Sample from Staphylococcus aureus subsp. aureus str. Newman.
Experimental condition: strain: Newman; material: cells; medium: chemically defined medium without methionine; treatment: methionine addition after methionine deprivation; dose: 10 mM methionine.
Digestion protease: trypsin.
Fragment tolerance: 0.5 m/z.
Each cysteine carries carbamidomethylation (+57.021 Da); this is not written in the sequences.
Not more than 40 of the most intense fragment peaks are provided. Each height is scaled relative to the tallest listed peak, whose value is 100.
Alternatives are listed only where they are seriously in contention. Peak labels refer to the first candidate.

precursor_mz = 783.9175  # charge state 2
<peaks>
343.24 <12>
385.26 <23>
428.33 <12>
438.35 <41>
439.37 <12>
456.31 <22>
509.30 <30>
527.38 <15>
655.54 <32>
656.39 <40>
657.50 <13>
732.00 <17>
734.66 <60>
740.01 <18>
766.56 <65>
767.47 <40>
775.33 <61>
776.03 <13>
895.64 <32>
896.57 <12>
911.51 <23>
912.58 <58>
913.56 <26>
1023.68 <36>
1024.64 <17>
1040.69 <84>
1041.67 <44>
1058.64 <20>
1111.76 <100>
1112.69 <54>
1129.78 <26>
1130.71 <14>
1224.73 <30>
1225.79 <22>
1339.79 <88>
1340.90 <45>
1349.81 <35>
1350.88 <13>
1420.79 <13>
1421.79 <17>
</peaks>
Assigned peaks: 343.24: b3, 428.33: a4, 438.35: y4, 456.31: b4, 509.30: y5, 527.38: b5, 655.54: b6, 656.39: y6, 657.50: y6 M+1, 734.66: y13^2, 775.33: p-H2O^2, 911.51: b8, 912.58: y8, 913.56: y8 M+1, 1040.69: y9, 1041.67: y9 M+1, 1058.64: b9, 1111.76: y10, 1112.69: y10 M+1, 1129.78: b10, 1130.71: b10 M+1, 1224.73: y11, 1225.79: y11 M+1, 1339.79: y12, 1340.90: y12 M+1, 1349.81: b12, 1350.88: b12 M+1, 1420.79: b13
Top candidate: VKDLAQQQFAGYAK
Match confidence: confident
Molecular formula: C71H111N19O21
Theoretical neutral mass: 1565.8202 Da
Error: +0.2 ppm
Order not fixed by the main ion series: G11-Y12